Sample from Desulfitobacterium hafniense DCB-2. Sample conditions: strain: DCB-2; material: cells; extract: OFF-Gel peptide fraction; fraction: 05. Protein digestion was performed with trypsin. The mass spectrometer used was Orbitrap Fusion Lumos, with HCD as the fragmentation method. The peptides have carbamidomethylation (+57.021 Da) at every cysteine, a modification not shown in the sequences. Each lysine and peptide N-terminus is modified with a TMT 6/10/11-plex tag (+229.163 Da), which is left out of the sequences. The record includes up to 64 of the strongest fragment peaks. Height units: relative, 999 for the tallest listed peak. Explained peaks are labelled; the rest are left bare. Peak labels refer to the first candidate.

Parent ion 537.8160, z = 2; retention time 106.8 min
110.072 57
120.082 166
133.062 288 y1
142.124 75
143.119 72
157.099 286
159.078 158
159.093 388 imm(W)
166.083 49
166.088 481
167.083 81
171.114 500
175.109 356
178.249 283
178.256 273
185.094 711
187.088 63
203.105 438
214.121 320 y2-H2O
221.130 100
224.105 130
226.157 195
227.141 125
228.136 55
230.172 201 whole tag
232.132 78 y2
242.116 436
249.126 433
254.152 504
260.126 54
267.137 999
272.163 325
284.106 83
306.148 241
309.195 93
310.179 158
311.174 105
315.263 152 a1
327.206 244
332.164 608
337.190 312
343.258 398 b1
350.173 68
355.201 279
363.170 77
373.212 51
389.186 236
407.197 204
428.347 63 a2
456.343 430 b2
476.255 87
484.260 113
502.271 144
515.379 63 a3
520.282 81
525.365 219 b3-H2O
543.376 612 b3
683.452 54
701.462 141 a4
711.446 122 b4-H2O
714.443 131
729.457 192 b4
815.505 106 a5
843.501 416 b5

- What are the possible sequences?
  LISWNVN [98%]